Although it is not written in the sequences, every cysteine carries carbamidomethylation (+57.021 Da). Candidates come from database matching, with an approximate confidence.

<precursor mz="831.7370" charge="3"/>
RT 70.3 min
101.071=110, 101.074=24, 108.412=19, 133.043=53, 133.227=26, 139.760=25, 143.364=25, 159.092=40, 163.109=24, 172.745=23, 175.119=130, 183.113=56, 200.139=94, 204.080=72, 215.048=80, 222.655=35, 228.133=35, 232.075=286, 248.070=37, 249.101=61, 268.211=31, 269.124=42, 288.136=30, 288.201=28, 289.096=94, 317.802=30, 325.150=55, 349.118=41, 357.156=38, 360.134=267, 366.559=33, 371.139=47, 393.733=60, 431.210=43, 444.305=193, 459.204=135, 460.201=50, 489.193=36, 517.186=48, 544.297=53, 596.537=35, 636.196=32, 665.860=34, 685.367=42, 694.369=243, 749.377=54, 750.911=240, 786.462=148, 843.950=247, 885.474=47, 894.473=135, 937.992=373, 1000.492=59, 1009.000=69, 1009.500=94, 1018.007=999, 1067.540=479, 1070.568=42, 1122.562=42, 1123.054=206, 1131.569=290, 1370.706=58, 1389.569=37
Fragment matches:
  101.071 imm Q
  133.043 imm C(cam)
  159.092 imm W
  175.119 y1
  200.139 internal-QV-CO
  204.080 a2
  222.655 y3++
  228.133 internal-QV
  232.075 b2
  248.070 internal-CS
  288.136 internal-TW
  289.096 internal-CQ
  349.118 internal-CST
  360.134 b3
  393.733 y6++
  431.210 a4
  444.305 y3
  459.204 b4
  544.297 y9++
  665.860 y12++
  685.367 y13-H2O++
  694.369 y13++
  750.911 y14++
  786.462 y6
  843.950 y15++
  885.474 y16-H2O++
  894.473 y16++
  937.992 y17++
  1009.000 y18-H2O++
  1009.500 y18-NH3++
  1018.007 y18++
  1067.540 y19++
  1070.568 y9-NH3
  1122.562 y20-H2O++
  1123.054 y20-NH3++
  1131.569 y20++
  1370.706 y13-NH3
Top hit: ACQVCSTWIGSGVVSDLNDLRR
Reliability: very strong
Alternative assignments: none
Modifications: only the fixed ones; Chemical formula: C103H169N33O35S2; Calculated monoisotopic mass: 2492.1900 Da; Error: -0.3 ppm; Share of listed intensity explained: 85%; Bond coverage: 13 of 21; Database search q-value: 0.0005; From protein: HEAT repeat-containing protein 5B (HEATR5B, Q9P2D3); Neutral mass: 2492.189 Da; Order not shown by the fragments: A1-C2, S11-V13, V14-D16, L17-D19, L20-R21

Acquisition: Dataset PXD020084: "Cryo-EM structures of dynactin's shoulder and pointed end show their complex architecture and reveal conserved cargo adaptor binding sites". Biological source: Homo sapiens. Experimental condition: run type: fraction series; material: purified dynactin complex from brain; treatment: BS3 crosslinking; dose: 1.5 mM BS3; time: 2 hours crosslinking at 4 °C; extract: strong cation exchange crosslink enrichment; fraction: SCX fractions 16-17. The protein sample was treated with trypsin for digestion. Instrument used: Orbitrap Fusion Lumos.